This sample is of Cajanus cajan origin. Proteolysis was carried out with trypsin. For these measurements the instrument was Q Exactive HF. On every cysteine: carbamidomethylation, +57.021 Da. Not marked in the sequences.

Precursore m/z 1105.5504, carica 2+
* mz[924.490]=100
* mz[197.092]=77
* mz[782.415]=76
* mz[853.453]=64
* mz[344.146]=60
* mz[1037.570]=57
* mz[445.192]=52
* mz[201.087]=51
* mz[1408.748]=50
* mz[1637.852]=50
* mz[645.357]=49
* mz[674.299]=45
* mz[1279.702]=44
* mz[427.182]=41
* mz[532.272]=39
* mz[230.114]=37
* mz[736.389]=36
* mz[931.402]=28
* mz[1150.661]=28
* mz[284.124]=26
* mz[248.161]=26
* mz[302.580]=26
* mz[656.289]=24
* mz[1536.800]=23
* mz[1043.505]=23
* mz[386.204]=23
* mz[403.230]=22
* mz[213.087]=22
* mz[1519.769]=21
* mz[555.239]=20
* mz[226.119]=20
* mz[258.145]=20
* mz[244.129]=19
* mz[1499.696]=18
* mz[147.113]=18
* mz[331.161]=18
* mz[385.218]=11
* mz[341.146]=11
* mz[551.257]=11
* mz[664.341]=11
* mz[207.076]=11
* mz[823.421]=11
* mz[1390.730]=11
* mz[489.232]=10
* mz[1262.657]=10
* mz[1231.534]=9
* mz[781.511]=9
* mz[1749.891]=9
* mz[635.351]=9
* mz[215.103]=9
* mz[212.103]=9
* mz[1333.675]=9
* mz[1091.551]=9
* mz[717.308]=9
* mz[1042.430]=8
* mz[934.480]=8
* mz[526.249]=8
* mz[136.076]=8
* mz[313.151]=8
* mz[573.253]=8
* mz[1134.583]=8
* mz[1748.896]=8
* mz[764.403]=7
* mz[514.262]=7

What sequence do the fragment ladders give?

A neutral mass of 2209.086 Da follows from the precursor at m/z 1105.5504 with charge 2+.

The y series goes from the C-terminus, and its starting value is water plus a proton (19.018):
y1 147.113: +128.095 = K
y3 403.230: +256.117 = a gap consistent with Q + Q
y4 532.272: +129.042 = E
y5 645.357: +113.085 = L/I
y6 782.415: +137.058 = H
y7 853.453: +71.038 = A
y8 924.490: +71.037 = A
y9 1037.570: +113.080 = L/I
y10 1150.661: +113.091 = L/I
y11 1279.702: +129.041 = E
y12 1408.748: +129.046 = E
y13 1536.800: +128.052 = Q
y14 1637.852: +101.052 = T
The gap from the last y ion to the whole peptide (MH+) is 572.24, which corresponds to residues left unassigned

From the N-terminus, the b series, with one proton (1.007) as its origin:
b2 215.103: +214.096 = a gap (could be D + V, in either order)
b3 344.146: +129.043 = E
b4 445.192: +101.046 = T
b5 573.253: +128.061 = Q
b6 674.299: +101.046 = T
b8 931.402: +257.103 = a gap (could be A + W, or C(+57.02) + P, or E + Q, in either order)

These steps get as far as {214.096}ETQTQEELLAAHLE{256.117}K, leaving the gaps open. Any L could be I.

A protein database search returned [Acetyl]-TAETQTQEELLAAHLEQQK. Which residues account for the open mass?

The gap of 214.096 is [Acetyl]-TA, calculated 214.095.
The gap of 256.117 is QQ, calculated 256.117.
The peptide's calculated mass is 2209.086 Da.

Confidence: 99%
Ions assigned: y1 147.113; y3 403.230; y4 532.272; y5 645.357; y6 782.415; y7 853.453; y8 924.490; y9 1037.570; y10 1150.661; y11 1279.702; y12 1408.748; y13 1536.800; y14 1637.852; b2 215.103; b3 344.146; b4 445.192; b5 573.253; b6 674.299; b8 931.402; y2-NH3 258.145; y3-H2O 385.218; y3-NH3 386.204; y4-H2O 514.262; y6-H2O 764.403; y12-H2O 1390.730; y13-NH3 1519.769; y15-NH3 1748.896; b2-H2O 197.092; b4-H2O 427.182; b5-H2O 555.239; b6-H2O 656.289; b9-H2O 1042.430; internal AE 201.087; internal TQ-H2O 212.103; internal TQ 230.114; internal TQT-H2O 313.151; internal TQT 331.161; y15-NH3 13C 1749.891